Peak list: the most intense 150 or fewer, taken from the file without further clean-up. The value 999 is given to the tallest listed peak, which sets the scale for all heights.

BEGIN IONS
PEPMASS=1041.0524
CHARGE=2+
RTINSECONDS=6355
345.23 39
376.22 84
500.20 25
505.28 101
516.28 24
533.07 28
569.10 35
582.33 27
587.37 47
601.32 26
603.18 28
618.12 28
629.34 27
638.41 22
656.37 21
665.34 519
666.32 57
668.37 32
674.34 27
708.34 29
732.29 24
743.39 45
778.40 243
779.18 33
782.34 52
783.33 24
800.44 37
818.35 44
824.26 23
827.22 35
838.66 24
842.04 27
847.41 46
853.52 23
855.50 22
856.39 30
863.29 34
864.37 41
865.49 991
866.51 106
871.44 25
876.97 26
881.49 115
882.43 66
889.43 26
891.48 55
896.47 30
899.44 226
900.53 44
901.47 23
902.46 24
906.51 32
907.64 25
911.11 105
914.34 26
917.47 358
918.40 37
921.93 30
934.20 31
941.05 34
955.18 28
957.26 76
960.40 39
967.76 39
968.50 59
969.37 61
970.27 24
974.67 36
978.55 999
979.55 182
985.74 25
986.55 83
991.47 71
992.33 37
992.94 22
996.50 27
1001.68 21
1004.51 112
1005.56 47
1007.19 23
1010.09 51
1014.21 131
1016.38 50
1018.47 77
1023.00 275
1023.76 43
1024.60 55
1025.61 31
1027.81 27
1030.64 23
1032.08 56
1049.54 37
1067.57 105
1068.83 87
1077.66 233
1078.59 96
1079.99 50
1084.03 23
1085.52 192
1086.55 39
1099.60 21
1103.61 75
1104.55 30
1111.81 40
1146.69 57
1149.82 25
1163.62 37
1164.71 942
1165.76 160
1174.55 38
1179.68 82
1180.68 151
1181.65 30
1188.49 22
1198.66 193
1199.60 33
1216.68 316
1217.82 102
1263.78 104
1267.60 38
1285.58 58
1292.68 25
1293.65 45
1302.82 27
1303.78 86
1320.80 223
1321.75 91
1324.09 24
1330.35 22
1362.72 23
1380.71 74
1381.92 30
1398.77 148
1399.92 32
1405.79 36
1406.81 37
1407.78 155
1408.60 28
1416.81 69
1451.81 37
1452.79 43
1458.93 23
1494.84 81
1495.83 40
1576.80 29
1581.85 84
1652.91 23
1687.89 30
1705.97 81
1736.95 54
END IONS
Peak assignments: y1 +K[+229.1629] at 376.22, y2 +E at 505.28, y3 +C[+57.0215] at 665.34, y4 +L at 778.40, y5 +S at 865.49, y6 +L at 978.55, y7 +V at 1077.66, y8 +S at 1164.71, y9 +V at 1263.78, y10 +G at 1320.80, y11 +S at 1407.78, y12 +S at 1494.84, y13 +S at 1581.85, y14 +A at 1652.91, b5 at 500.20, b6 +S at 587.37, b7 +S at 674.34, b9 +SG at 818.35, b10 +V at 917.47, b11 +S at 1004.51, b12 +V at 1103.61, b13 +L at 1216.68, b15 +SL at 1416.81, b16 +C[+57.0215] at 1576.80, b17 +E at 1705.97, y8-H2O at 1146.69, y10-H2O at 1302.82, b7-H2O at 656.37, b8-H2O at 743.39, b9-H2O at 800.44, b10-H2O at 899.44, b11-H2O at 986.55, b12-H2O at 1085.52, b13-H2O at 1198.66, b15-H2O at 1398.77, b17-H2O at 1687.89, b14 or y10-NH3 at 1303.78, y3 iso1 at 666.32, y5 iso1 at 866.51, b10-H2O iso1 at 900.53, b10 iso1 at 918.40, y6 iso1 at 979.55, b11 iso1 at 1005.56, y7 iso1 at 1078.59, b12-H2O iso1 at 1086.55, b12 iso1 at 1104.55, y8 iso1 at 1165.76, b13-H2O iso1 at 1199.60, b13 iso1 at 1217.82, y10 iso1 at 1321.75, b15-H2O iso1 at 1399.92, y11 iso1 at 1408.60, y12 iso1 at 1495.83
Plausible peptides:
1. SLVEASSSGVSVLSLC[+57.0215]EK[+229.1629], probability 99%
Modifications: carbamidomethylation on C16 and a TMT 6/10/11-plex tag on K18; Theoretical neutral mass: 2080.0925 Da; Share of listed intensity explained: 66%; Bond coverage: 14 of 17; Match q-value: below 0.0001; Source protein: Proliferation-associated protein 2G4 (PA2G4, Q9UQ80); Protein positions: 34-51; Organism: Homo sapiens

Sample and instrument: Source species: Homo sapiens. Sample conditions: strain: SH-SY5Y; material: cell lysate; extract: streptavidin enrichment of probe-labelled proteins. The protease used was trypsin. Acquired on Orbitrap Fusion Lumos with CID. MS2 resolution: low (0.5 m/z tolerance).